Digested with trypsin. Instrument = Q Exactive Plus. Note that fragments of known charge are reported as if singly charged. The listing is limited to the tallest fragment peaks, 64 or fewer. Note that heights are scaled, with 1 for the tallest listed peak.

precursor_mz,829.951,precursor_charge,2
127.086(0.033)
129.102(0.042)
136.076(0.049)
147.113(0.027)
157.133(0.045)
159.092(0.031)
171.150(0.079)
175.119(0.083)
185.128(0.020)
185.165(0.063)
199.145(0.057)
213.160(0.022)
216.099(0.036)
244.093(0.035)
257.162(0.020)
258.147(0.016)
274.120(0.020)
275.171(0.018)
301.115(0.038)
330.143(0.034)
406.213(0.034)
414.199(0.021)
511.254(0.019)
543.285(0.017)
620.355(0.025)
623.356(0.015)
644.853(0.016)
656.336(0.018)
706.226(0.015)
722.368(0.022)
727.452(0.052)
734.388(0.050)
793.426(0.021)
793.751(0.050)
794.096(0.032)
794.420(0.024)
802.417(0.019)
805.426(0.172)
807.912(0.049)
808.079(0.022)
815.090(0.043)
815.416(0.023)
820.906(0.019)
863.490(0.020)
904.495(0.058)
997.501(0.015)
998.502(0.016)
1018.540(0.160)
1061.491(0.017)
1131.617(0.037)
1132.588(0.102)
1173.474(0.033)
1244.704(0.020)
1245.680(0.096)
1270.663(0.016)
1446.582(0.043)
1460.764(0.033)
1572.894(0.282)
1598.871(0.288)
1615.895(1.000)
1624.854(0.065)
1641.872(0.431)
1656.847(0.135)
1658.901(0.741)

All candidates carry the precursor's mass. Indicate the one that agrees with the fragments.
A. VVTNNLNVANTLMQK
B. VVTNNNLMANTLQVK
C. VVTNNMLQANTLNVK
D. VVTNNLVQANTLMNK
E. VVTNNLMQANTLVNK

A, peptide VVTNNLNVANTLMQK.

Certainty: 99%
Fragment assignments: 147.113 y1 +K; 275.171 y2 +Q; 406.213 y3 +M; 620.355 y5 +TL; 734.388 y6 +N; 805.426 y7 +A; 904.495 y8 +V; 1018.540 y9 +N; 1131.617 y10 +L; 1245.680 y11 +N; 1460.764 y13 +TN; 199.145 b2 +VV; 129.102 y1-H2O; 257.162 y2-H2O; 258.147 y2-NH3; 722.368 y13-NH3^2; 511.254 b5-NH3; 623.356 b6-H2O; 171.150 a2; 1658.901 prec